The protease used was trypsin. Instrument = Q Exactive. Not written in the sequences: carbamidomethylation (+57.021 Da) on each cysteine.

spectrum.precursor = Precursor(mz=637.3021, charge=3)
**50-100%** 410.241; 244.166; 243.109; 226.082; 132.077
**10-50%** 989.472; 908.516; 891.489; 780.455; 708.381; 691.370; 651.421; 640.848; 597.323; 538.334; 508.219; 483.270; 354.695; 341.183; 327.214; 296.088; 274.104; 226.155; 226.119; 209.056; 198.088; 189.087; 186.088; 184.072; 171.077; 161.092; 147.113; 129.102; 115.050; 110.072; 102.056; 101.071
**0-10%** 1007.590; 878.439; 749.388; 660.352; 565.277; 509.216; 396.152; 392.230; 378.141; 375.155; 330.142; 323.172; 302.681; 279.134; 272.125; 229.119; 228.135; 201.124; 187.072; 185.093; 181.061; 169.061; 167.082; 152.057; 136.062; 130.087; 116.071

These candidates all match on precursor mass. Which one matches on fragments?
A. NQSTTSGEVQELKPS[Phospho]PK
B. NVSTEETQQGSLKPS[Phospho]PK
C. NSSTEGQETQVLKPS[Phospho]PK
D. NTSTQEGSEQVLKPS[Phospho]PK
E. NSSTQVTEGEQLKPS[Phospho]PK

Best fit: A
Matching b and y ions: 6 for A, 4 for B, 4 for C, 4 for D and 4 for E.

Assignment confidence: very high
Identified fragments:
mz,ion
410.241,y4-H3PO4
244.166,y2
226.082,b2-NH3
243.109,b2
129.102,y1-H2O
508.219,y4
274.104,SGE internal
780.455,y7-H3PO4
171.077,ST-H2O internal
538.334,y5-H3PO4
101.071,imm Q
226.155,y2-H2O
640.848,y12-H3PO4 2+
908.516,y8-H3PO4
161.092,ST-CO internal
651.421,y6-H3PO4
989.472,y8-NH3
102.056,imm E
147.113,y1
691.370,y13-H3PO4 2+
189.087,ST internal
228.135,VQ internal
187.072,GE internal
1007.590,y9-H3PO4
229.119,EV internal
130.087,y1-NH3
878.439,y7
201.124,EV-CO internal
169.061,GE-H2O internal
330.142,b3